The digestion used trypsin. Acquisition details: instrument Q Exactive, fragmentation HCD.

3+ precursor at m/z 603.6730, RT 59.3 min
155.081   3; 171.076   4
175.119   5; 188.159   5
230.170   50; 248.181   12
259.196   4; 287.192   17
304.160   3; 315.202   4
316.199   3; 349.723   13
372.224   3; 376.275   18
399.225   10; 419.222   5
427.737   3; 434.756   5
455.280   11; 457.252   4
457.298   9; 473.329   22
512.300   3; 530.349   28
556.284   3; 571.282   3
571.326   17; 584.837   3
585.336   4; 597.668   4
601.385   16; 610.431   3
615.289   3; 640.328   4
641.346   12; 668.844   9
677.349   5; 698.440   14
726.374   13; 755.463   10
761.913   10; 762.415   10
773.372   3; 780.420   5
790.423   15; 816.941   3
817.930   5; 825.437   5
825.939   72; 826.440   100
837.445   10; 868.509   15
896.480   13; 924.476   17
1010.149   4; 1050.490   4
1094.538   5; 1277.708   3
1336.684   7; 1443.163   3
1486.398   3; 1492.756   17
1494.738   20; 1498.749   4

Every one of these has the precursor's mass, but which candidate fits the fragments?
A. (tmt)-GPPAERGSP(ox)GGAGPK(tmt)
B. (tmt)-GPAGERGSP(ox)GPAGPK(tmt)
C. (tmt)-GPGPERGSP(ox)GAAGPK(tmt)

(B)

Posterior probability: 90%
Peak identities: 230.170 cleaved tag | 259.196 a1 | 287.192 b1 | 349.723 y5^2+ | 376.275 y1 | 399.225 b6^2+ | 419.222 b7-NH3^2+ | 427.737 b7^2+ | 434.756 y7^2+ | 455.280 b3 | 473.329 y2 | 512.300 b4 | 530.349 y3 | 556.284 b10^2+ | 584.837 y10^2+ | 585.336 y10^2+ M+1 | 597.668 prec-H2O^3+ | 601.385 y4 | 640.328 b12^2+ | 641.346 b5 | 668.844 b13^2+ | 698.440 y5 | 755.463 y6 | 761.913 y14^2+ | 762.415 y14^2+ M+1 | 780.420 b6-NH3 | 837.445 b7-NH3 | 868.509 y7 | 924.476 b8-NH3 | 1094.538 b10-NH3 | 1336.684 b13